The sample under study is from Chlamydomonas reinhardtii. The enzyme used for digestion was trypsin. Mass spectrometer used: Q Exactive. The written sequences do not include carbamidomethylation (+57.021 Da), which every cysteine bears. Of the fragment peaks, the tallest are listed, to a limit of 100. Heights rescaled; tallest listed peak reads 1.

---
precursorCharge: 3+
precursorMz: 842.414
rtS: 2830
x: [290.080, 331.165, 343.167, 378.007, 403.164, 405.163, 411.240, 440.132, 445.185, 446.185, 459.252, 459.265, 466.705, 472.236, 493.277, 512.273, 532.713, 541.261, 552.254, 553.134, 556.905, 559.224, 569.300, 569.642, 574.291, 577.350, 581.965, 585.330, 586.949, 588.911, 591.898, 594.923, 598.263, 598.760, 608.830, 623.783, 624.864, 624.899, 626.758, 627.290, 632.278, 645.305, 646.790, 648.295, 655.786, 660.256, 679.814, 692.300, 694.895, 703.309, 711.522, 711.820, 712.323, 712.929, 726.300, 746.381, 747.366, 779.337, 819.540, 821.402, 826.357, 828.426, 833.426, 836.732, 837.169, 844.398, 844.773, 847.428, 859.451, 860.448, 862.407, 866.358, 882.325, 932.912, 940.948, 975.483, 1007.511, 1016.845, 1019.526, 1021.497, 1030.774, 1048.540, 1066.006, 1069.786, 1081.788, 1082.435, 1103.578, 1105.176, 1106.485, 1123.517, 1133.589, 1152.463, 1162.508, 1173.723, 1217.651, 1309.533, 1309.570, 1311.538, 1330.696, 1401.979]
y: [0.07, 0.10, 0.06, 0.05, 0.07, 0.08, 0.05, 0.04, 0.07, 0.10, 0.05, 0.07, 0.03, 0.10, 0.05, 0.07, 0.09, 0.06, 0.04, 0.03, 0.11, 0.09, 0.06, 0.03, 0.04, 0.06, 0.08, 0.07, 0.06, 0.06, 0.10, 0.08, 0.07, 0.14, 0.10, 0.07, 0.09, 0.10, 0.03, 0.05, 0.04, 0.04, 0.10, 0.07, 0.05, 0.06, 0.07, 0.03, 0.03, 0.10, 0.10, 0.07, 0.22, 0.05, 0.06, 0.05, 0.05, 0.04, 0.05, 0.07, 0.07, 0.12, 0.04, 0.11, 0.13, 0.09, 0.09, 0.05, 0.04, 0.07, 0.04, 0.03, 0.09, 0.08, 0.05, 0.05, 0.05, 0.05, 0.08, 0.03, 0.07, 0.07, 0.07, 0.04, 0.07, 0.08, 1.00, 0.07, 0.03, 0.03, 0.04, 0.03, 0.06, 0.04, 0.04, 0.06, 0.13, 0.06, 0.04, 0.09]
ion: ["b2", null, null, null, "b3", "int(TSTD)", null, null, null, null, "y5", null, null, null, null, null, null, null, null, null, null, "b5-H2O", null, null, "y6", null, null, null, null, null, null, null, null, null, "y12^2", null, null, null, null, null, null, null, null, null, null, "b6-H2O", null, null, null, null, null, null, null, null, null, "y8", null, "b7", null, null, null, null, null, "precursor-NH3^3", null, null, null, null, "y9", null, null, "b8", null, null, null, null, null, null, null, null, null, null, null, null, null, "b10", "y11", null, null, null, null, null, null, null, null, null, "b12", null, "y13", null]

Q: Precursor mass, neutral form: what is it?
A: First m/z − 1.00728, then × 3: 2524.220 Da.

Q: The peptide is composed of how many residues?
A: Peptide length = 24 residues.

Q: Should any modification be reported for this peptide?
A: None.

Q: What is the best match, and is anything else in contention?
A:
#1 CELSSTTSTDINLPFITADASGPK | 99%